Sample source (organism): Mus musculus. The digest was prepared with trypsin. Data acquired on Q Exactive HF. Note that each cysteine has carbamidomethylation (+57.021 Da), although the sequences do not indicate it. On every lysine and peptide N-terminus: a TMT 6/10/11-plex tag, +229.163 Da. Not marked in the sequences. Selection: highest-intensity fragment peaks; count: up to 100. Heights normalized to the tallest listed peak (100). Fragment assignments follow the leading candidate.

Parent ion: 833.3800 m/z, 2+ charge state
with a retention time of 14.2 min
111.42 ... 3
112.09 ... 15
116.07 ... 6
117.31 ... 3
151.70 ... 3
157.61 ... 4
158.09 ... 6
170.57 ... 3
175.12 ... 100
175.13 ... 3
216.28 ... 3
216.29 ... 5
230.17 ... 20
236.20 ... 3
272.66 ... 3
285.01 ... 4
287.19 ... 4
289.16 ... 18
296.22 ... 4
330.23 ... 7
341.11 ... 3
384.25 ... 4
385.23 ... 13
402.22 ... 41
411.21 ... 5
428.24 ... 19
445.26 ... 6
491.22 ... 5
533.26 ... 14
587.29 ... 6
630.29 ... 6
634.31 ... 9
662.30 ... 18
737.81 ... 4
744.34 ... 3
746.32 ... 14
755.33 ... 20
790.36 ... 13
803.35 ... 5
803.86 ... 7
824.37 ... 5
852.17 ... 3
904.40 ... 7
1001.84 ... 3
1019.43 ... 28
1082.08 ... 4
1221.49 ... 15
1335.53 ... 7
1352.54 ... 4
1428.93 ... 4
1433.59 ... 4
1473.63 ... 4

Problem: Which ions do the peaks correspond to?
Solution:
y1+: 175.12
y3+: 445.26
b1+: 287.19
b2+: 402.22
b3+: 533.26
b4+: 662.30
b5+: 790.36
b6+: 904.40
b7+: 1019.43
b9+: 1221.49
b10+: 1335.53
b11++: 746.32
y1-NH3+: 158.09
y3-NH3+: 428.24
y5-NH3+: 630.29
y6-H2O+: 744.34
b11-H2O+: 1473.63
b11-NH3++: 737.81
a4+: 634.31
p-H2O++: 824.37
imm(R-NH3): 112.09
cleaved tag: 230.17

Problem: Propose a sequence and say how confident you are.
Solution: GDMEQNDSDNRR, 99%

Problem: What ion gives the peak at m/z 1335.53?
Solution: m/z: 1335.53 | Ion: b10+ | Description: the first 10 residues (GDMEQNDSDN), charge 1+

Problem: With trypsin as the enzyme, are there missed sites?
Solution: Yes: after R11 (1 in all).

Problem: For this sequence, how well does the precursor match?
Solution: The expected m/z is 833.3761, making the error +4.7 ppm.